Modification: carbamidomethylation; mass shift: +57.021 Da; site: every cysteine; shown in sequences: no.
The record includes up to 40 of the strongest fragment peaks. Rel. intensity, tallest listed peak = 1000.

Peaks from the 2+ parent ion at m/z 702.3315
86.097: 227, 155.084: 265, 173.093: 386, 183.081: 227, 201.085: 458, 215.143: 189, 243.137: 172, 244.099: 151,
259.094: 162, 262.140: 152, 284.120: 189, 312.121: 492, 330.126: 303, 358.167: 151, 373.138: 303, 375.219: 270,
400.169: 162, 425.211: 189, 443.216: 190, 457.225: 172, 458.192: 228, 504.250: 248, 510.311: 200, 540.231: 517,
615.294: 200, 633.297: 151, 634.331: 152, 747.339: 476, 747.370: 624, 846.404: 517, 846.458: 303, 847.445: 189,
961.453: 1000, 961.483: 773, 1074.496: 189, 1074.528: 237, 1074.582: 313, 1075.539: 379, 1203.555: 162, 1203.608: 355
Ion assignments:
961.45 → y8
540.23 → b5-H2O
846.40 → y7
312.12 → b3-H2O
747.34 → y6
201.09 → b2
173.09 → a2
330.13 → b3
375.22 → y3
1074.53 → y9
86.10 → imm. L/I
615.29 → y5-H2O
443.22 → b4
425.21 → b4-H2O
457.23 → int. ELDV
1203.56 → y10
262.14 → y2
633.30 → y5
Peptide matches:
1) EAELDVNEELDK 99%
Theoretical neutral mass: 1402.6464 Da
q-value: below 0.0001
Taxon: Homo sapiens
Precursor neutral mass: 1402.648 Da
Stretches of unproven order: E1-A2, D11-K12

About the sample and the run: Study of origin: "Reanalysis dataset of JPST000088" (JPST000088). Source species: Homo sapiens. The protease here was trypsin. Recorded on TripleTOF 5600.